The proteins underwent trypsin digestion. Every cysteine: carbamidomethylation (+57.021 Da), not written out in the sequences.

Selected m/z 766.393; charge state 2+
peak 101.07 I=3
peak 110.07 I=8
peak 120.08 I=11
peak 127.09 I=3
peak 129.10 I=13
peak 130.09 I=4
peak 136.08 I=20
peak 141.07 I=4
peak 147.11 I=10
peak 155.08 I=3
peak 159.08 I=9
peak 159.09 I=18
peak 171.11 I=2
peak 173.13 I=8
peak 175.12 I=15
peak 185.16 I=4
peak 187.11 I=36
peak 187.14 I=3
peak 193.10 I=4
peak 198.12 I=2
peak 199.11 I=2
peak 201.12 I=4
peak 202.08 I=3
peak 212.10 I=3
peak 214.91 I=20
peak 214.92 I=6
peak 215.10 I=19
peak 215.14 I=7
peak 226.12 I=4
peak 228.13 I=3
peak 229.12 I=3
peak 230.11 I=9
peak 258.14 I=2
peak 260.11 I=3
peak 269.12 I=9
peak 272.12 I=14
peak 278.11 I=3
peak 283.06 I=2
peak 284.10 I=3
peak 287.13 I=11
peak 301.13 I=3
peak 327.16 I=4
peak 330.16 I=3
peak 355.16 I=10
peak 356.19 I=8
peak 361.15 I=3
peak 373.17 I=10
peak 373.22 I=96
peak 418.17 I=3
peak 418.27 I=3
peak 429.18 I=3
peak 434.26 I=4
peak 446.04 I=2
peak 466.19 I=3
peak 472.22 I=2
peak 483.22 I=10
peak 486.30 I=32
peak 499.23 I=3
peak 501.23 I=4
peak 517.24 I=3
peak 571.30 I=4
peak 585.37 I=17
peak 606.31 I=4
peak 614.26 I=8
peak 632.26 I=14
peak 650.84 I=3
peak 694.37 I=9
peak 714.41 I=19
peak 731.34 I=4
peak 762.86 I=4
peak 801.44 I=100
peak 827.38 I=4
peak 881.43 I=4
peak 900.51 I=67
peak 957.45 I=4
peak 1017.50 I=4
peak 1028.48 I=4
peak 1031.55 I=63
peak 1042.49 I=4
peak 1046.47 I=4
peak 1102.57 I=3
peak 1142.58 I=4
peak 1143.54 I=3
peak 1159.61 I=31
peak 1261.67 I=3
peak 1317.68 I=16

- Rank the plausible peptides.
  DVGTQMVSEVIPTR - high, 99%

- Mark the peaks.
  y7 = 801.44; y3 = 373.22; y8 = 900.51; y9 = 1031.55; a2 = 187.11; y4 = 486.30; y10 = 1159.61; y6 = 714.41; b2 = 215.10; y5 = 585.37; y12 = 1317.68; y1 = 175.12; b6 = 632.26; b3 = 272.12; internal GTQ = 287.13; b4-H2O = 355.16; b4 = 373.17; b5-H2O = 483.22; internal GT = 159.08; internal GTQ-H2O = 269.12; internal TQ = 230.11; b6-H2O = 614.26; y3-NH3 = 356.19; b5 = 501.23; b7 = 731.34; y10-NH3 = 1142.58; internal GT-H2O = 141.07; internal EV-CO = 201.12; y10-H2O 2+ = 571.30; b10 = 1046.47; internal GTQM = 418.17; internal EV = 229.12; internal TQ-H2O = 212.10; internal QM = 260.11; immonium Q = 101.07; internal TQM = 361.15; internal VGT = 258.14; internal PT = 199.11; internal PT-CO = 171.11

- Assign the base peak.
  m/z 801.44 is y7: the last 7 residues (SEVIPTR), charge 1+.

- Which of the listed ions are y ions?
  y1, y3, y4, y5, y6, y7, y8, y9, y10 and y12.